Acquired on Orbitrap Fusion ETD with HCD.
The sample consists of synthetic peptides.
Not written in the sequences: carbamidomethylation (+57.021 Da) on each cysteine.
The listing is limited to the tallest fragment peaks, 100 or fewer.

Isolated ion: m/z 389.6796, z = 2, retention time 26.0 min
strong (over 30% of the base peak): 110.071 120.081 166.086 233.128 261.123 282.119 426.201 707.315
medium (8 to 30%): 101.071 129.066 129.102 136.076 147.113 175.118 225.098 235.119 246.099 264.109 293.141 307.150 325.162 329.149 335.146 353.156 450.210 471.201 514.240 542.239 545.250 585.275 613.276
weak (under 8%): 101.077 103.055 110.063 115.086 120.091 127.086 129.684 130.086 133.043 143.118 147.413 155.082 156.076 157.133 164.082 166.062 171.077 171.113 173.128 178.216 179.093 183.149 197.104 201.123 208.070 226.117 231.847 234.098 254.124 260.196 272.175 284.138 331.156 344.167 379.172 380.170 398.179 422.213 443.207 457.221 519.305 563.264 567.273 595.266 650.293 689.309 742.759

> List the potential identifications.
AGSHPYF
ID confidence: 99%
Next best: none close

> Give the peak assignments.
101.071 a2; 110.071 immonium H; 120.081 immonium F; 129.066 b2; 136.076 immonium Y; 166.086 y1; 197.104 int(SH-CO); 225.098 int(SH); 233.128 int(PY-CO); 235.119 int(HP); 261.123 int(PY); 264.109 int(GSH-H2O); 282.119 int(GSH); 325.162 a4; 329.149 y2; 335.146 b4-H2O; 353.156 b4; 379.172 int(GSHP); 398.179 int(HPY); 422.213 a5; 426.201 y3; 450.210 b5; 545.250 y4-H2O; 563.264 y4; 585.275 a6; 595.266 b6-H2O; 613.276 b6; 650.293 y5; 689.309 y6-H2O; 707.315 y6

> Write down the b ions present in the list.
b2, b4, b5 and b6.

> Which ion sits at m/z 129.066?
m/z 129.066 is due to b2, that is, the first 2 residues (AG), charge 1+.

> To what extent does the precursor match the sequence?
Taking 389.6796 as the calculated m/z, the error equals +0.1 ppm.

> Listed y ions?
y1, y2, y3, y4, y5 and y6.